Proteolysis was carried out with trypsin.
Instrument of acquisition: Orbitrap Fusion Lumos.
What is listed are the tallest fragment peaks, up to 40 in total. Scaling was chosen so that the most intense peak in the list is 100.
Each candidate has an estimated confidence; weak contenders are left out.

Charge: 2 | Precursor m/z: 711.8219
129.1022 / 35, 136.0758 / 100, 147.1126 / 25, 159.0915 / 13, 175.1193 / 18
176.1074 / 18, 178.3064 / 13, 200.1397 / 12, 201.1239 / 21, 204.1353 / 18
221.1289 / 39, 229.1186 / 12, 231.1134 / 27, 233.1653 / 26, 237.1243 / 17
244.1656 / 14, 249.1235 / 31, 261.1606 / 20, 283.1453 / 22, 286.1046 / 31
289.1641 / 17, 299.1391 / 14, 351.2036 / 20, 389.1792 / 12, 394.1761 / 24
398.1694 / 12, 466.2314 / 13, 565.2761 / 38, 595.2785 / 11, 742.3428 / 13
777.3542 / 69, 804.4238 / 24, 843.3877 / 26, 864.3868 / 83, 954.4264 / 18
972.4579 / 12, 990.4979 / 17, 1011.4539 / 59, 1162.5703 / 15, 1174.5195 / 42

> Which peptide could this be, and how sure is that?
FTYFSPDFEGGR 0.99

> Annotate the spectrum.
136.0758 (Y immonium), 175.1193 (y1), 221.1289 (a2), 231.1134 (b2-18), 249.1235 (b2), 289.1641 (y3), 389.1792 (y7(2+)), 394.1761 (b3-18), 398.1694 (internal-YFS), 565.2761 (y5), 777.3542 (y7), 864.3868 (y8), 1011.4539 (y9), 1174.5195 (y10)

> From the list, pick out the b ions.
b2.